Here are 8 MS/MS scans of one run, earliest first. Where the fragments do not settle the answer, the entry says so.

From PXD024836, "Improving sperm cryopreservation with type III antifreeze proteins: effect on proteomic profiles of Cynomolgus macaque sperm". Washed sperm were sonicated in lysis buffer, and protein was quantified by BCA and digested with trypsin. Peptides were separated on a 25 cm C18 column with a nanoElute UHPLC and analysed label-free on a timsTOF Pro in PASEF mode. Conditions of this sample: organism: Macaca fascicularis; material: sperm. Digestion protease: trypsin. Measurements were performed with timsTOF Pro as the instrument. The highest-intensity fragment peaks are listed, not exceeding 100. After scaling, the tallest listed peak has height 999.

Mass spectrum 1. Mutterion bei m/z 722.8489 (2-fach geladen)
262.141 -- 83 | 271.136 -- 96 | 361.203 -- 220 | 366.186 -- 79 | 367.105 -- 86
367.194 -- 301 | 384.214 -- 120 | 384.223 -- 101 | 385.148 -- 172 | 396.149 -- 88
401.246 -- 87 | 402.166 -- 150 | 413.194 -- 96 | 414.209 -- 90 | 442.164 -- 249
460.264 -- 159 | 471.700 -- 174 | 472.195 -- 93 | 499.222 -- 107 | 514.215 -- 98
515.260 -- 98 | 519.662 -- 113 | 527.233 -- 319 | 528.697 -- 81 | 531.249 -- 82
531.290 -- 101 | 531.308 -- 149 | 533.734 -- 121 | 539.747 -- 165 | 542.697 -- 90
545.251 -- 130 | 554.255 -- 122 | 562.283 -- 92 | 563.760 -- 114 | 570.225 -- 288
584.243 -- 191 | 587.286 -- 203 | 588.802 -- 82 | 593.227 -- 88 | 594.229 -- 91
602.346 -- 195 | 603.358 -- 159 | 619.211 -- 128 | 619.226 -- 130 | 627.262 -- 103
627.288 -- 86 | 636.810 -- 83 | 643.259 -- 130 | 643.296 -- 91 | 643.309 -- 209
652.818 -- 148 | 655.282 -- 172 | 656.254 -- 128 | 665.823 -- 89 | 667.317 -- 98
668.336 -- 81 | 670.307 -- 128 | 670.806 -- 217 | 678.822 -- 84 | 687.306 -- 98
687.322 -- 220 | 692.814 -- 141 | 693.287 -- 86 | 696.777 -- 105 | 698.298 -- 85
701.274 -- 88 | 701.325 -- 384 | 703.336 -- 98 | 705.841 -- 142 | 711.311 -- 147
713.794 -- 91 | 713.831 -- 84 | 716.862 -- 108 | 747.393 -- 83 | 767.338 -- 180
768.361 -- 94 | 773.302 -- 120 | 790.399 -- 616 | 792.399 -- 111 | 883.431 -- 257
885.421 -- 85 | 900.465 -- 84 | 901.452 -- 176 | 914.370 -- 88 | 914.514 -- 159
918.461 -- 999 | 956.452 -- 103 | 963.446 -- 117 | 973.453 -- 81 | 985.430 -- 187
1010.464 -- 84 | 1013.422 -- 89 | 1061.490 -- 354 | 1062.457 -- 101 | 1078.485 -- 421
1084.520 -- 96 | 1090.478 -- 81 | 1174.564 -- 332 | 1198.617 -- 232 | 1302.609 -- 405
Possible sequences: no confident match

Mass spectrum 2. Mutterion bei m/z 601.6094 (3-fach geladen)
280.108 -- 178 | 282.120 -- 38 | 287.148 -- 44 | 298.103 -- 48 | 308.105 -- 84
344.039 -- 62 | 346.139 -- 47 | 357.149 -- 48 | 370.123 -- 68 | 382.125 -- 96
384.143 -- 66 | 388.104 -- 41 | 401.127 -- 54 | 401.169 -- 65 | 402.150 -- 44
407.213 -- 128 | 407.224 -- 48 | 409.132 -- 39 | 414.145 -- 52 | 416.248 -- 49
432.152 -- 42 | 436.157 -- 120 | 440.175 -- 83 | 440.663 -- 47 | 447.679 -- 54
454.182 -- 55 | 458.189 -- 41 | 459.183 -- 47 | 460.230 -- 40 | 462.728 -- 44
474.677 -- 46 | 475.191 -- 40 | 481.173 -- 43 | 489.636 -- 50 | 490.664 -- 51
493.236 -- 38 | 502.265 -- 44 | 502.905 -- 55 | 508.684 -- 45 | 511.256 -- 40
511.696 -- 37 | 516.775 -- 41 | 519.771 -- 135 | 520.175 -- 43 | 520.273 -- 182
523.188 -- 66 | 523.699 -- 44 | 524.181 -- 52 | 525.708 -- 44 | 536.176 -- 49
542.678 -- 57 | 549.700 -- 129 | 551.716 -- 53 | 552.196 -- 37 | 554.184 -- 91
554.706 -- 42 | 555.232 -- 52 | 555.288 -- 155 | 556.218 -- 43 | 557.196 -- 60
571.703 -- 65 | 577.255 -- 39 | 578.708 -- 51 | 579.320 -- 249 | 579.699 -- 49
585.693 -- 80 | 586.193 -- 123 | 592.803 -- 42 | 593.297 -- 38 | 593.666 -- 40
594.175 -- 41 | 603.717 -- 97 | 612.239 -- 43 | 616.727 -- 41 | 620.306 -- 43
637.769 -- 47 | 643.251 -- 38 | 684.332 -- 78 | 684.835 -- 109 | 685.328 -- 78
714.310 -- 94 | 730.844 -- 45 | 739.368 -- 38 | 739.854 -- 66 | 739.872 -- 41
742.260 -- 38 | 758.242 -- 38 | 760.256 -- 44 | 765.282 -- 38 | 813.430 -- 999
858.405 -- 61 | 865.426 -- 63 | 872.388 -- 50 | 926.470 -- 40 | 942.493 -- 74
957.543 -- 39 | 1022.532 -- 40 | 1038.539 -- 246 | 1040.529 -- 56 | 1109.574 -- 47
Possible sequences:
1. C[+57.0215]FQEEAPQPHYQLR [favoured]
Peak assignments: 280.108 a2 | 308.105 b2 | 407.224 y6 2+ | 436.157 b3 | 460.230 internal PQPH | 462.728 y7-NH3 2+ | 511.256 y8-NH3 2+ | 519.771 y8 2+ | 555.288 y9 2+ | 579.320 y4 | 684.332 y11 2+ | 684.835 y11 2+ iso1 | 739.368 y12-H2O 2+ | 739.854 y12-NH3 2+ | 739.872 y12-H2O 2+ iso1 | 765.282 b6 | 813.430 y6 | 1038.539 y8 | 1109.574 y9

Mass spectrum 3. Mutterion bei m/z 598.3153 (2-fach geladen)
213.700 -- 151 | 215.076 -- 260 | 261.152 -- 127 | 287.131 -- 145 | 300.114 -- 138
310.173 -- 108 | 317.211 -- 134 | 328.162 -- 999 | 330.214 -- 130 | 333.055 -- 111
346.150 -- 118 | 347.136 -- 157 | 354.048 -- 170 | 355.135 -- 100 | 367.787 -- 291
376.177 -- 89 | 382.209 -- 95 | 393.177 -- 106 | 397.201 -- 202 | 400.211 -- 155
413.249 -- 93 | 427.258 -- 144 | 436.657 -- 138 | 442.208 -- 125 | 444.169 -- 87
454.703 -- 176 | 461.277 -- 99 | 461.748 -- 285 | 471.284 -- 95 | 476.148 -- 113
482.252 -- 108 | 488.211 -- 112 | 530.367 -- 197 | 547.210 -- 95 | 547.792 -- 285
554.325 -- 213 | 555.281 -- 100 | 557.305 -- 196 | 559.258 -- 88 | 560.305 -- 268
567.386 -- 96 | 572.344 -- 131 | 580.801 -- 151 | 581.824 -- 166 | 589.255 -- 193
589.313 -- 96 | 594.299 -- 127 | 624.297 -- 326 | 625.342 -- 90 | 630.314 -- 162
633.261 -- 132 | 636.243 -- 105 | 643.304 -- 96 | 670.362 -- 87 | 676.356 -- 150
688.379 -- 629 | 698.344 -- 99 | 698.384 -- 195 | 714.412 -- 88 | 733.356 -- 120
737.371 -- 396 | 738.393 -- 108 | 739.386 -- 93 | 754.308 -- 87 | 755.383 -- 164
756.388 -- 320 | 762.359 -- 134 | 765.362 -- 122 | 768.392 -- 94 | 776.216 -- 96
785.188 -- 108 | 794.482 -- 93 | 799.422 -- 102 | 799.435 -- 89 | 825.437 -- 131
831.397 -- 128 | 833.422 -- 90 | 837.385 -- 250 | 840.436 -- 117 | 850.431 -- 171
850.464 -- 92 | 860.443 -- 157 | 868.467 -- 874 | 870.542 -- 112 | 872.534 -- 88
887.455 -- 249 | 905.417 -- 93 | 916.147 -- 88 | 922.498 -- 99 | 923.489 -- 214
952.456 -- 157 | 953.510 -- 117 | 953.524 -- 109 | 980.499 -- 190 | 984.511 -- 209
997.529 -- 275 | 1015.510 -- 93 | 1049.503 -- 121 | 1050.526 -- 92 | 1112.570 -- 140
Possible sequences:
1. TPFLLS[-18.0106]GTSYK [favoured]
2. TPFLLSGT[-18.0106]SYK [outside chance]
3. TPFLLSGTS[-18.0106]YK [outside chance]
Peak assignments for the leading candidate: 310.173 y2 | 328.162 b3-H2O | 397.201 y3 | 547.792 y10 2+ | 554.325 b5-H2O | 555.281 y5 | 572.344 b5 | 589.313 precursor-H2O 2+ | 624.297 y6 | 698.384 b7 | 737.371 y7 | 799.435 b8 | 833.422 y8-NH3 | 850.464 y8 | 868.467 b9-H2O | 980.499 y9-NH3 | 997.529 y9

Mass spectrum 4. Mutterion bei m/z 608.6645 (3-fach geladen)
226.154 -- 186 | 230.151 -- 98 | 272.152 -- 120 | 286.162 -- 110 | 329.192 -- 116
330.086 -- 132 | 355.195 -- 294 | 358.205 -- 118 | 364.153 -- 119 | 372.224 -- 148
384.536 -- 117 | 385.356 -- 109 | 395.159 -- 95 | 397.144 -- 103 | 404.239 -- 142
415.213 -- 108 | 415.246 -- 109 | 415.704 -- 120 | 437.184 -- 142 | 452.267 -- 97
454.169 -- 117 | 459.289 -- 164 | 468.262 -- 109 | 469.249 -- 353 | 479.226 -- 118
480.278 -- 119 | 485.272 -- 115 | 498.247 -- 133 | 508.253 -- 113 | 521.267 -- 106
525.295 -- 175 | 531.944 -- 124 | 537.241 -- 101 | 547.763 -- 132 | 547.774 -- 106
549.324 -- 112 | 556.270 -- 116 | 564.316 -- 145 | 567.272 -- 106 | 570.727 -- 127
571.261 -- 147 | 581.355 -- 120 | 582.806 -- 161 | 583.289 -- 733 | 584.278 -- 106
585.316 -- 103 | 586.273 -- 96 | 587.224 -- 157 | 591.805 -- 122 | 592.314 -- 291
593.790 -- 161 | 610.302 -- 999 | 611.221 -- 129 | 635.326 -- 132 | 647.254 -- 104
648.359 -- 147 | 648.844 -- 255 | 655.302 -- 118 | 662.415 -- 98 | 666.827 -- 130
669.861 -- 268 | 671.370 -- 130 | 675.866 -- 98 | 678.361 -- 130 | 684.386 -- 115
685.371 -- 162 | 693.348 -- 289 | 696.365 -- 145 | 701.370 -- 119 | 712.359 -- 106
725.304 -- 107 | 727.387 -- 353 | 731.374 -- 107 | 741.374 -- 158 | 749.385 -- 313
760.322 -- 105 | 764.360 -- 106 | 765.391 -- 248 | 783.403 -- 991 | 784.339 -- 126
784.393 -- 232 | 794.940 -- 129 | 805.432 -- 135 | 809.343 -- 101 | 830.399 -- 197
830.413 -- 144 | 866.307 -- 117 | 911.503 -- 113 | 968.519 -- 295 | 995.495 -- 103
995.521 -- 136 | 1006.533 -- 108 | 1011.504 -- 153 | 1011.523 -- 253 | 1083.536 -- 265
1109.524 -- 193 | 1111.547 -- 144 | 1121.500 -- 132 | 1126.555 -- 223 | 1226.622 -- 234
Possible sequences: unidentified

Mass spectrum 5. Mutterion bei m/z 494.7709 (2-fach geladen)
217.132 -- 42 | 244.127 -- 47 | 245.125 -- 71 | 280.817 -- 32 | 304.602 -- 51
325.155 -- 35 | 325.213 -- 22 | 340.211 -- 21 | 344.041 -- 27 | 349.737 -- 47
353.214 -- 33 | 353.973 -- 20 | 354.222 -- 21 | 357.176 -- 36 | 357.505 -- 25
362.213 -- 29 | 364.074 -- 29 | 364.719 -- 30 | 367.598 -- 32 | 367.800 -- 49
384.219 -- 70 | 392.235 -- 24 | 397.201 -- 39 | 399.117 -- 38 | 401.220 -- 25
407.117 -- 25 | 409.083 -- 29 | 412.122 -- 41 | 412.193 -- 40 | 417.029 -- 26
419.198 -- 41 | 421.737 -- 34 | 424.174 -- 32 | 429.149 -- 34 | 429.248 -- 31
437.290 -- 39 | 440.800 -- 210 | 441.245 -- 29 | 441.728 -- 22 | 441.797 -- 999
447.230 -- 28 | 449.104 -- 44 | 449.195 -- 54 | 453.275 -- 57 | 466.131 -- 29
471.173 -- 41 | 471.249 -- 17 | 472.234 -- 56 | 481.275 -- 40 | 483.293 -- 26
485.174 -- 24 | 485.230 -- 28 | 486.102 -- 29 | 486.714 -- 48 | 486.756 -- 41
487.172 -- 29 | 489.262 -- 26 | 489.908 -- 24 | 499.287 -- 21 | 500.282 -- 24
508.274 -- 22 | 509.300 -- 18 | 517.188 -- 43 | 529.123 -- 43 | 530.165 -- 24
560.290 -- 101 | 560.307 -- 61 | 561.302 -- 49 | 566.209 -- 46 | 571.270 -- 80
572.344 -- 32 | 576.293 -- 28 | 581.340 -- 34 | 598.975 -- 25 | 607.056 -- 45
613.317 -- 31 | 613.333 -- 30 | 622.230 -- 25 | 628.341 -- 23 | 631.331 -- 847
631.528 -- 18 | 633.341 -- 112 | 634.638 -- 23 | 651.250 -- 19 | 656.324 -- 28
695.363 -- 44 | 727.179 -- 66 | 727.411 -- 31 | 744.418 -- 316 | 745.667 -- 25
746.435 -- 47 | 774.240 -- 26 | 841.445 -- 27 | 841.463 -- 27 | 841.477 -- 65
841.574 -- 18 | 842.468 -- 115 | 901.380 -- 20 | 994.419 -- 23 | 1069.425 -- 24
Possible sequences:
1. FPIAAQVDK [secure]
Molecular formula: C46H73N11O13; Peptide ends: one end was not made by the enzyme
Peak assignments: 217.132 a2 | 244.127 y2-H2O | 245.125 b2 | 353.214 internal PIAA | 384.219 internal IAAQ | 429.248 b4 | 471.249 y4-H2O | 472.234 y4-NH3 | 481.275 internal PIAAQ | 489.262 y4 | 500.282 b5 | 560.307 y5 | 613.333 y6-H2O | 628.341 b6 | 631.331 y6 | 727.411 b7 | 744.418 y7 | 841.477 y8

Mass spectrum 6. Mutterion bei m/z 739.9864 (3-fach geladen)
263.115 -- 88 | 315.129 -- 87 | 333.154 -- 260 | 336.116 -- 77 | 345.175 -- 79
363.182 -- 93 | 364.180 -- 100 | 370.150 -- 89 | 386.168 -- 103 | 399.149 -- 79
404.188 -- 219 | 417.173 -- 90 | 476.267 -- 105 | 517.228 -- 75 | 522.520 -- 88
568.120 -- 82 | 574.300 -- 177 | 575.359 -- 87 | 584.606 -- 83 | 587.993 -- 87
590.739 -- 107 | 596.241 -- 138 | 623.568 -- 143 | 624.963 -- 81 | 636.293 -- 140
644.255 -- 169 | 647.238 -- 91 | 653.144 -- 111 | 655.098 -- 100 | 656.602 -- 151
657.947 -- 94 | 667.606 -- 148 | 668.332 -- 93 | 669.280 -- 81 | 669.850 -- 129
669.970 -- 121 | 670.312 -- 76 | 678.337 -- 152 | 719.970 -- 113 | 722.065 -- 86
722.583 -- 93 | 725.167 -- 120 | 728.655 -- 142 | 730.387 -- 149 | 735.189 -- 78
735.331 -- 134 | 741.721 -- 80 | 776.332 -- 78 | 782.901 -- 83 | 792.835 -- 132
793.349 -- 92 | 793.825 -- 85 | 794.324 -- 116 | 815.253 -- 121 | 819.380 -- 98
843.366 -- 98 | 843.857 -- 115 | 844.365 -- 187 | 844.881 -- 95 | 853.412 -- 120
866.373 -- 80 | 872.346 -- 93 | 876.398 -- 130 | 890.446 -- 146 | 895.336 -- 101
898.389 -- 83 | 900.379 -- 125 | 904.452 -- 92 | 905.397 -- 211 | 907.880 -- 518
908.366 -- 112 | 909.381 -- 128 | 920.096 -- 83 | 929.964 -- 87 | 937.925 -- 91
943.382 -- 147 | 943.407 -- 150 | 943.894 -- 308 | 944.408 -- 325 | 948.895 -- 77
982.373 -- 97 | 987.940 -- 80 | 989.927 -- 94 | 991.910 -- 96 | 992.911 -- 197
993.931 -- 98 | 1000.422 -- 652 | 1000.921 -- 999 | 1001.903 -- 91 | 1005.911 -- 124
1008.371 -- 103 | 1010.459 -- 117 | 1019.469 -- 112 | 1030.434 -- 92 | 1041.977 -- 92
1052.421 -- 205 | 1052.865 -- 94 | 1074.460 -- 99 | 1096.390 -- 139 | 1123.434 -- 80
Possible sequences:
1. AFNAETFTFHADM[+15.9949]C[+57.0215]T[-18.0106]LSEK [favoured]
2. AFNAETFTFHAD[-18.0106]M[+15.9949]C[+57.0215]TLSEK [outside chance]
Peak assignments for the leading candidate: 333.154 b3 | 345.175 y3-H2O | 363.182 y3 | 404.188 b4 | 476.267 y4 | 792.835 y13 2+ | 843.366 y14 2+ | 866.373 y7 | 907.880 y15 2+ | 943.407 y16 2+ | 991.910 y17-NH3 2+ | 1000.422 y17 2+ | 1000.921 y17 2+ iso1 | 1052.421 y9

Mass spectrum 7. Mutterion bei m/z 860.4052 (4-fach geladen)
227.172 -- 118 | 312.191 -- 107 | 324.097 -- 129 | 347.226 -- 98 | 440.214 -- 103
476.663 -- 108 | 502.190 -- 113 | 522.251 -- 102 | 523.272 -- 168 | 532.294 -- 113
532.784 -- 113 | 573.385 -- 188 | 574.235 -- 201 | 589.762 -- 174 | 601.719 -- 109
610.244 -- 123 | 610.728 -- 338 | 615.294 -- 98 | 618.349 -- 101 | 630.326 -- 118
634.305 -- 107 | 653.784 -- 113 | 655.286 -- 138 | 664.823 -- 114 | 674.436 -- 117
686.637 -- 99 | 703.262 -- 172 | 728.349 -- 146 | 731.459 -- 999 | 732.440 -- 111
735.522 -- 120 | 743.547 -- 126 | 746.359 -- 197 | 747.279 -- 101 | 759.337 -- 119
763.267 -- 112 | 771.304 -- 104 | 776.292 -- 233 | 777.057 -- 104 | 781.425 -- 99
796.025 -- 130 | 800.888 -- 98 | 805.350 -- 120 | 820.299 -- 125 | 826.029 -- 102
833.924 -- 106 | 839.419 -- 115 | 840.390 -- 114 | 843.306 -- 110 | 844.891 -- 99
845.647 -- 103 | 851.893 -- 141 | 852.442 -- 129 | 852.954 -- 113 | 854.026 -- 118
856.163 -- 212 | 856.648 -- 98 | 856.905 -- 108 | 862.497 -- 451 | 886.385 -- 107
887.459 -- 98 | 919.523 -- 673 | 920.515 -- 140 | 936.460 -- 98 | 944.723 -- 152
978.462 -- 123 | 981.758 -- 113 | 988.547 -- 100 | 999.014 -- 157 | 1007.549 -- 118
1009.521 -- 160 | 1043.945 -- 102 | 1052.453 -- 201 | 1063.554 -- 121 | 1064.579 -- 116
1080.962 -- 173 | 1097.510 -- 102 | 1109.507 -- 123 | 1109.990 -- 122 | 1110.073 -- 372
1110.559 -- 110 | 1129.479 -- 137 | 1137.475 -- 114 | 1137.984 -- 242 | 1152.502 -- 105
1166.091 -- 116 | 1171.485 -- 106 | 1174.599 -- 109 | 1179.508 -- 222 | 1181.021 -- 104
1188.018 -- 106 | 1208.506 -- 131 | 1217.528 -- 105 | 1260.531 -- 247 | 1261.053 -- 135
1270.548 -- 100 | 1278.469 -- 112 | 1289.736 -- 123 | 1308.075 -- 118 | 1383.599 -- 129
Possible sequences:
1. KESESC[+57.0215]DC[+57.0215]LQ[-17.0265]GFQLTHSLGGGTGSGMGTLLISK [outside chance]
Peak assignments: 347.226 y3 | 532.294 y11 2+ | 573.385 y5 | 601.719 b10-H2O 2+ | 610.728 b10 2+ | 674.436 y6 | 703.262 b6-H2O | 731.459 y7 | 862.497 y8 | 887.459 y19 2+ | 919.523 y9 | 988.547 y10-H2O | 999.014 y21-H2O 2+ | 1043.945 b18-NH3 2+ | 1052.453 b18 2+ | 1080.962 b19 2+ | 1110.073 y23 2+ | 1129.479 b21-NH3 2+ | 1137.984 b21 2+ | 1179.508 b22-H2O 2+ | 1208.506 b23-NH3 2+ | 1260.531 b24 2+

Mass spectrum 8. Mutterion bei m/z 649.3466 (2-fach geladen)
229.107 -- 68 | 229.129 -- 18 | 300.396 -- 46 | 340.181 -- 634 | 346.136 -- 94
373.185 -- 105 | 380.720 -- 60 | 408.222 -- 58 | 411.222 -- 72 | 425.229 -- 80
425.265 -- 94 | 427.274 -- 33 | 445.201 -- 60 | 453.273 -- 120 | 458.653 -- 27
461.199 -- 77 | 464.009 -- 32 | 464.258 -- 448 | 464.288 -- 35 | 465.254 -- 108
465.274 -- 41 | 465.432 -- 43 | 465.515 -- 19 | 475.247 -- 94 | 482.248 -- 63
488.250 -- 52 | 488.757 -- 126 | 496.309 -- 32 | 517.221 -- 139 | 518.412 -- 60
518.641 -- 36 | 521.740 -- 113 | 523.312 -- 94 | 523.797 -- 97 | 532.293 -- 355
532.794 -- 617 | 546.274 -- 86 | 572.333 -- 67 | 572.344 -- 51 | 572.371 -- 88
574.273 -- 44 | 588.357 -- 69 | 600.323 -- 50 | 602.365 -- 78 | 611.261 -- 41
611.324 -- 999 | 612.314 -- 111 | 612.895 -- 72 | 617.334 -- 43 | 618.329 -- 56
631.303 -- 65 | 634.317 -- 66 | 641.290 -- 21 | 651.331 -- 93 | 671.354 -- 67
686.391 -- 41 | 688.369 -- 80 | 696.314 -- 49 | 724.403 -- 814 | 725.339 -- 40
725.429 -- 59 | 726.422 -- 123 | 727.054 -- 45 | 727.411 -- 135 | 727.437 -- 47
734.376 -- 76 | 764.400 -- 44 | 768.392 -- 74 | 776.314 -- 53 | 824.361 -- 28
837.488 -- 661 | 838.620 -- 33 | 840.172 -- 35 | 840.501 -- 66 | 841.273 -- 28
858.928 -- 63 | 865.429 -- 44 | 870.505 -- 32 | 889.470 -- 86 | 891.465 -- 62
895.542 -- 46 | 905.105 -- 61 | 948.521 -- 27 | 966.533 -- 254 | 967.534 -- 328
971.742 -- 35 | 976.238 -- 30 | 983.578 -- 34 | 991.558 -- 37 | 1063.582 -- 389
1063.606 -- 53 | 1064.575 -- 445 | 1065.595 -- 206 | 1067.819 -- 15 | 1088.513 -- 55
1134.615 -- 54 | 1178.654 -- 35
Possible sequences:
1. YAPELLFFAAR [secure]
Molecular formula: C64H92N14O15; Peptide ends: one end was not made by the enzyme
Peak assignments: 229.129 y2-NH3 | 340.181 internal PEL | 408.222 internal LFF | 411.222 internal APEL | 461.199 b4 | 464.258 y4 | 532.293 y9 2+ | 574.273 b5 | 611.324 y5 | 724.403 y6 | 837.488 y7 | 948.521 y8-H2O | 966.533 y8 | 1063.582 y9 | 1134.615 y10